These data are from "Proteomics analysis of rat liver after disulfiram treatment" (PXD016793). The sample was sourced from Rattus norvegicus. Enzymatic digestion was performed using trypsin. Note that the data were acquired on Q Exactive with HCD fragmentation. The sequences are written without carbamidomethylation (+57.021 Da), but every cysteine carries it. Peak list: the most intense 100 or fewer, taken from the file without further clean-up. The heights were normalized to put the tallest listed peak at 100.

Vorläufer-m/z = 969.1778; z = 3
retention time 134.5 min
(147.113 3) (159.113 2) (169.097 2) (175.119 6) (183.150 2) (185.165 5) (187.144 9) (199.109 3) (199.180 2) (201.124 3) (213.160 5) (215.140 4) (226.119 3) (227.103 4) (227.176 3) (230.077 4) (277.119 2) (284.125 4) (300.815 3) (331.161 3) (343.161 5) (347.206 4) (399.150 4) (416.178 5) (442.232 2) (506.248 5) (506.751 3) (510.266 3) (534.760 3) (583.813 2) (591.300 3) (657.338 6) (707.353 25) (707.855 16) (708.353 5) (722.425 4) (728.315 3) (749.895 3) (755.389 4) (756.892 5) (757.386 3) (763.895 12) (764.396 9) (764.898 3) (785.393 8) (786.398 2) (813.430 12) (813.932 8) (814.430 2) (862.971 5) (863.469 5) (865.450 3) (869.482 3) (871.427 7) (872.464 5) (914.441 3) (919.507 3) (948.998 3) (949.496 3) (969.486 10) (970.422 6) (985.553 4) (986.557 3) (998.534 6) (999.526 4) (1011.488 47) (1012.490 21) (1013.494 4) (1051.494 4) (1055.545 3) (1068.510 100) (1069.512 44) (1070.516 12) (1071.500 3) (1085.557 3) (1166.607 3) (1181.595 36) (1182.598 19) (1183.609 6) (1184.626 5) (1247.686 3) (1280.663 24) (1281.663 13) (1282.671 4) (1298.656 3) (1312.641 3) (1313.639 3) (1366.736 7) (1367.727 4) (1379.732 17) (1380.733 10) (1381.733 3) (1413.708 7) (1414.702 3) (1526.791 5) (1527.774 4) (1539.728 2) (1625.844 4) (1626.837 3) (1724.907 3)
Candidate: TIKHELFESVNDIVVLGPEQFYATR
Confidence in the match: high, 99%
Modifications: none | Formula: C133H205N33O40 | Theoretical neutral mass: 2904.5022 Da | Mass error: +3.2 ppm | Matched intensity: 83% | Backbone bonds with an ion: 18 of 24 | Protein: Serum paraoxonase/lactonase 3 (Pon3, Q68FP2) | Precursor neutral mass: 2904.512 Da
Fragment matches: 175.12 y1, 347.21 y3, 510.27 y4, 657.34 y5, 785.39 y6, 914.44 y7, 1011.49 y8, 506.25 y8++, 1068.51 y9, 534.76 y9++, 1181.60 y10, 591.30 y10++, 1280.66 y11, 1379.73 y12, 215.14 b2, 722.43 b6, 869.48 b7, 998.53 b8, 1085.56 b9, 1298.66 b11, 1413.71 b12, 707.35 b12++, 1526.79 b13, 763.90 b13++, 1625.84 b14, 813.43 b14++, 1724.91 b15, 862.97 b15++, 919.51 b16++, 1051.49 y9-NH3, 1166.61 b10-H2O, 583.81 b10-H2O++, 755.39 b13-NH3++, 187.14 a2, 185.17 int. IV-CO, 199.11 int. PE-CO, 213.16 int. IV, 227.10 int. PE, 230.08 int. ND, 277.12 int. FE, 284.13 int. GPE, 343.16 int. NDI, 416.18 int. SVND, 442.23 int. VNDI, 506.75 y8++ isotope, 707.86 b12++ isotope, 708.35 b12++ 2nd isotope, 764.40 b13++ isotope, 764.90 b13++ 2nd isotope, 786.40 y6 isotope, 813.93 b14++ isotope, 814.43 b14++ 2nd isotope, 863.47 b15++ isotope, 1012.49 y8 isotope, 1013.49 y8 2nd isotope, 1069.51 y9 isotope, 1070.52 y9 2nd isotope, 1182.60 y10 isotope, 1183.61 y10 2nd isotope, 1281.66 y11 isotope, 1282.67 y11 2nd isotope, 1380.73 y12 isotope, 1381.73 y12 2nd isotope, 1414.70 b12 isotope, 1626.84 b14 isotope